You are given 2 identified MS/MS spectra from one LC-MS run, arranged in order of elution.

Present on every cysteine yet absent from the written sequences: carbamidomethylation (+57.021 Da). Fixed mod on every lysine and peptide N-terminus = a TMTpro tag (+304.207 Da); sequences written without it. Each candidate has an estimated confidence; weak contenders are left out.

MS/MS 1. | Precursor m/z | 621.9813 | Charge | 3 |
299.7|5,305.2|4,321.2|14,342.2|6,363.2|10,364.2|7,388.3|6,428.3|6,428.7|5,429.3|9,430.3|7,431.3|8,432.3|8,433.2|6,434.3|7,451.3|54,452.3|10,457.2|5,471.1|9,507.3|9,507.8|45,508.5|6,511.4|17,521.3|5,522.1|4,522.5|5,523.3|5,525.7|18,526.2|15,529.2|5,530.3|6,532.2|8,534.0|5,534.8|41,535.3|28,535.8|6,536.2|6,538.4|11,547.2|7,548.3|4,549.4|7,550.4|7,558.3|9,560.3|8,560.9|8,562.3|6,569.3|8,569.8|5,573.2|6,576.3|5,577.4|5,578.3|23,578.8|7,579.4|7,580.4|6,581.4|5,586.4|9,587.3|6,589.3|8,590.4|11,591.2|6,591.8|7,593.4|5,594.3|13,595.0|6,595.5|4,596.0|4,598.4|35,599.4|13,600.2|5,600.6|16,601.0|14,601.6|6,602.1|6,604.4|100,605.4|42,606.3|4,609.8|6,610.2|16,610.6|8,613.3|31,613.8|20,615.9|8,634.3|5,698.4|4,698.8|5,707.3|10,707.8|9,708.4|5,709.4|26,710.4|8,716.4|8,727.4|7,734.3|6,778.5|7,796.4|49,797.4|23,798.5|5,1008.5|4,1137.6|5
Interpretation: EFQSPDEEM(ox)K (0.99)
Cleavages seen: 6 of 9; From protein: Splicing factor 3B subunit 1 (SF3B1, O75533)
Matched peaks: 451.3 -> y1, 452.3 -> y1 M+1, 525.7 -> y6-H2O++, 534.8 -> y6++, 578.3 -> y7++, 598.4 -> y2, 599.4 -> y2 M+1, 709.4 -> b3, 710.4 -> b3 M+1, 727.4 -> y3, 796.4 -> b4, 797.4 -> b4 M+1, 1008.5 -> b6

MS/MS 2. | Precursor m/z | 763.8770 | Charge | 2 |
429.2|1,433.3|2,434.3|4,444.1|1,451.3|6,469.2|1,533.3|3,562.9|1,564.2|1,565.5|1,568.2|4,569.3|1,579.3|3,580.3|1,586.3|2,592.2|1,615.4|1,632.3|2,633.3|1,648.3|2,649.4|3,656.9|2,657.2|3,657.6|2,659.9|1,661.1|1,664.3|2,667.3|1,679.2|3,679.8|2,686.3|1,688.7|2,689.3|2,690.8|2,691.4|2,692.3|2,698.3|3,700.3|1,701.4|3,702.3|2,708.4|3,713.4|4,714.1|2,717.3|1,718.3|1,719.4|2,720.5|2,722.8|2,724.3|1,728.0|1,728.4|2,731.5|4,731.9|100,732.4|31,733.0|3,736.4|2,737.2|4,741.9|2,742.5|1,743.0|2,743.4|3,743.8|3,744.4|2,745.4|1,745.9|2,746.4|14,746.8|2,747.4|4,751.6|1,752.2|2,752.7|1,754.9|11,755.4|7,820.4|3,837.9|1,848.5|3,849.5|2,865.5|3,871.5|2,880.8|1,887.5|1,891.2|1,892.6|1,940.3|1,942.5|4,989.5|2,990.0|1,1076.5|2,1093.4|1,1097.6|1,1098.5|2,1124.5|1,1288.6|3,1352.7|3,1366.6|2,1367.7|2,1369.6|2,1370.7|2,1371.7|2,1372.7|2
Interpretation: EVWEM(ox)ELDR (0.90)
Cleavages seen: 4 of 8; From protein: RING finger protein 214 (RNF214, Q8ND24)
Matched peaks: 434.3 -> b1, 533.3 -> b2, 701.4 -> b3-H2O, 754.9 -> p-H2O++, 848.5 -> b4, 849.5 -> b4 M+1, 1076.5 -> y8-NH3, 1352.7 -> b8

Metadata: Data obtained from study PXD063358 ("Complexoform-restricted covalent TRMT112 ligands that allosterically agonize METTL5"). The sample material stems from Homo sapiens. The sample was digested using trypsin. How were the ions fragmented? By CID. Fragment tolerance: 0.5 m/z.